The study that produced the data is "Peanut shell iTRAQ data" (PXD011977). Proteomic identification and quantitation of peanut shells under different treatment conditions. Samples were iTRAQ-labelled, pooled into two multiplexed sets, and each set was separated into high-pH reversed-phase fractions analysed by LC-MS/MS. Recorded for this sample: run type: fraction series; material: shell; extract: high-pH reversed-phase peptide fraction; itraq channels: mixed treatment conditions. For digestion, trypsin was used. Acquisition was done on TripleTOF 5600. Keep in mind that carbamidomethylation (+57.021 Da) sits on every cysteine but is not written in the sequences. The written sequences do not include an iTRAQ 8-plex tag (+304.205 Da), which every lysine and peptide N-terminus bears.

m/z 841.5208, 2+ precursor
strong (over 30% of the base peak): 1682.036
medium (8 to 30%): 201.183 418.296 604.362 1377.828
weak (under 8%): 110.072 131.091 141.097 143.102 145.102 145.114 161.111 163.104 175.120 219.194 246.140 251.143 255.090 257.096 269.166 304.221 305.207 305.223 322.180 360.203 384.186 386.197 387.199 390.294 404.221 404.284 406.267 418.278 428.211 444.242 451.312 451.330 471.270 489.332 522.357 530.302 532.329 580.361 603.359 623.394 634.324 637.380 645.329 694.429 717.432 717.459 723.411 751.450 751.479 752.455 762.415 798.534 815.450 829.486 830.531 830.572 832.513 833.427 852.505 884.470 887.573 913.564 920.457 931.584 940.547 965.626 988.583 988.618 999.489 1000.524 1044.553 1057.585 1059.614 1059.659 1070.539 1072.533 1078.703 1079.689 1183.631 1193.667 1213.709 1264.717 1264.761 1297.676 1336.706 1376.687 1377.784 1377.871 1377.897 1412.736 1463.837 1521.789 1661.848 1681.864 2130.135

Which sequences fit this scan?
{"LADILTGATAK": 0.99}

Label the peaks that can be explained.
ion	m/z
b3	604.362
b1	418.296
b2	489.332
b5	830.531
y6	852.505
y1	451.312
b4	717.432
b6	931.584
b10-H2O	1213.709
y10	1264.761
y2	522.357
y4	694.429
b8	1059.614
y3	623.394
b6-H2O	913.564
a1	390.294
y5	751.450
precursor-H2O(2+)	832.513
b7	988.583